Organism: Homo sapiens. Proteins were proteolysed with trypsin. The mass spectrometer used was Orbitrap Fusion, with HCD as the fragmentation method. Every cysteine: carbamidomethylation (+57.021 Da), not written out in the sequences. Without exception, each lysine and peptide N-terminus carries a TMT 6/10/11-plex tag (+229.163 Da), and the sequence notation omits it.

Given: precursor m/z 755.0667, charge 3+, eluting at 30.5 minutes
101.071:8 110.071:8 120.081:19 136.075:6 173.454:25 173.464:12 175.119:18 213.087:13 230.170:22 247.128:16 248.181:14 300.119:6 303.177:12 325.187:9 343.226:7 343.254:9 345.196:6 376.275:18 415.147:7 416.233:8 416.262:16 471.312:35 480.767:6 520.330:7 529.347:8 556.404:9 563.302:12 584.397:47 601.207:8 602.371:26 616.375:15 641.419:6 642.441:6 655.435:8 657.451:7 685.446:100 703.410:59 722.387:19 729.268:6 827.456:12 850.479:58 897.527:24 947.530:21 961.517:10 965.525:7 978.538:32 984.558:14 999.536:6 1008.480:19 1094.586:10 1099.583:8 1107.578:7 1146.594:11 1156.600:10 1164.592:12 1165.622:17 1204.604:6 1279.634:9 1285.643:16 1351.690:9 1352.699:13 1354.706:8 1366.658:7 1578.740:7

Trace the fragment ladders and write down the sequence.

From precursor m/z 755.0667 and charge 3+, the neutral mass comes to 2262.178 Da.

y series read C-terminus first; origin at water plus a proton (19.018):
y1 175.119: +156.101 = R
y2 303.177: +128.058 = Q
y3 416.262: +113.085 = L/I
y4 529.347: +113.085 = L/I
y5 616.375: +87.028 = S
y6 703.410: +87.035 = S
y7 850.479: +147.069 = F
y8 978.538: +128.059 = Q
y9 1107.578: +129.040 = E
y10 1164.592: +57.014 = G
y11 1279.634: +115.042 = a gap consistent with D
y12 1366.658: +87.024 = S
y14 1578.740: +212.082 = a mass that would fit D + P
The last y ion falls 684.45 short of MH+, which corresponds to residues left unassigned

b series, reading in from the N-terminus, initial value a proton (1.007):
b1 343.254: +342.247 = L/I with the terminal +229.16
b2 471.312: +128.058 = Q
b3 584.397: +113.085 = L/I
b4 685.446: +101.049 = T
b6 897.527: +212.081 = a mass that would fit D + P
b7 984.558: +87.031 = S
b8 1099.583: +115.025 = a gap consistent with D
b9 1156.600: +57.017 = G
b10 1285.643: +129.043 = E

So far the sequence reads LQLT[212.081]S[115.025]GEQFSSLLQR, with masses in place of the unread parts. L stands for leucine or isoleucine, which have the same mass.

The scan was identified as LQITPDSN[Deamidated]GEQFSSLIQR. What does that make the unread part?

PD weighs 212.080, for the gap of 212.081.
N[Deamidated] weighs 115.027, for the gap of 115.025.
The whole peptide comes to 2262.169 Da, against 2262.178 measured.

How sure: near certain, 99%
What each peak is:
- y1, 175.119
- y2, 303.177
- y3, 416.262
- y4, 529.347
- y5, 616.375
- y6, 703.410
- y7, 850.479
- y8, 978.538
- y9, 1107.578
- y10, 1164.592
- y11, 1279.634
- y12, 1366.658
- y14, 1578.740
- b1, 343.254
- b2, 471.312
- b3, 584.397
- b4, 685.446
- b6, 897.527
- b7, 984.558
- b8, 1099.583
- b9, 1156.600
- b10, 1285.643
- y8-17, 961.517
- y8-18(2+), 480.767
- y10-18, 1146.594
- a3, 556.404
- a4, 657.451
- int(PD), 213.087
- int(PDS), 300.119
- int(PDSN[Deamidated]), 415.147
- int(PDSN[Deamidated]GE), 601.207
- Imm-Q, 101.071
- Imm-F, 120.081
- tag ion, 230.170